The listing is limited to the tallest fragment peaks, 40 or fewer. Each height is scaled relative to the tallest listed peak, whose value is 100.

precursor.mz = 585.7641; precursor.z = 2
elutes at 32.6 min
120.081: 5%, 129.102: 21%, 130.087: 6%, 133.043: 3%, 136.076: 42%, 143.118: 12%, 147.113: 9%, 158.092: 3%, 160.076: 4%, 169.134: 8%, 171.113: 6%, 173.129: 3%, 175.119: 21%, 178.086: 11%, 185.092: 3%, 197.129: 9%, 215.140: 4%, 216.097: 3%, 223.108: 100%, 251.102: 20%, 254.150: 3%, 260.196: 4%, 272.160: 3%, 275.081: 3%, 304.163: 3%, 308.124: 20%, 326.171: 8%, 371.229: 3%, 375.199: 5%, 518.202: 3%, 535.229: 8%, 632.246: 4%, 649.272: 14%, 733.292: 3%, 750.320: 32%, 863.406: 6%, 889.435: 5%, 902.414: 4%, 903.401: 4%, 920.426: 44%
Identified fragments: 133.043 is immonium C(cam); 136.076 is immonium Y; 143.118 is GL-28 internal; 158.092 is y1-17; 171.113 is GL internal; 175.119 is y1; 197.129 is LT-18 internal; 215.140 is LT internal; 216.097 is TN internal; 223.108 is a2; 251.102 is b2; 254.150 is GLT-18 internal; 272.160 is GLT internal; 275.081 is NC[Carbamidomethyl] internal; 304.163 is y2; 308.124 is b3; 375.199 is y3; 518.202 is y4-17; 535.229 is y4; 632.246 is y5-17; 649.272 is y5; 733.292 is y6-17; 750.320 is y6; 863.406 is y7; 902.414 is y8-18; 903.401 is y8-17; 920.426 is y8
Proposed peptide: SYGLTNC[Carbamidomethyl]AER
Confidence in the match: 0.99
Other contenders: none close
Elemental formula: C47H75N15O18S; Error: +0.1 ppm; Cleavages seen: 8 of 9; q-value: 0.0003; Source protein: Cytidine deaminase (cdd, Q73LD4); Organism: Treponema denticola; Precursor neutral mass: 1169.514 Da; Order not fixed by the main ion series: S1-Y2

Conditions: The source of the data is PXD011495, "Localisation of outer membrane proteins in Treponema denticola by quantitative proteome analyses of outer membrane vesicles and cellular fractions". The biological source of the sample is Treponema denticola ATCC 35405. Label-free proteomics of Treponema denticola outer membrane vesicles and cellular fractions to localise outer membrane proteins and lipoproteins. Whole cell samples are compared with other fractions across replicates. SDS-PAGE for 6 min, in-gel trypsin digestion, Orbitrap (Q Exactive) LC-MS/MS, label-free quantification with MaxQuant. Conditions of this sample: strain: ATCC 35405. The proteins underwent trypsin digestion. What were the spectra measured on? Q Exactive.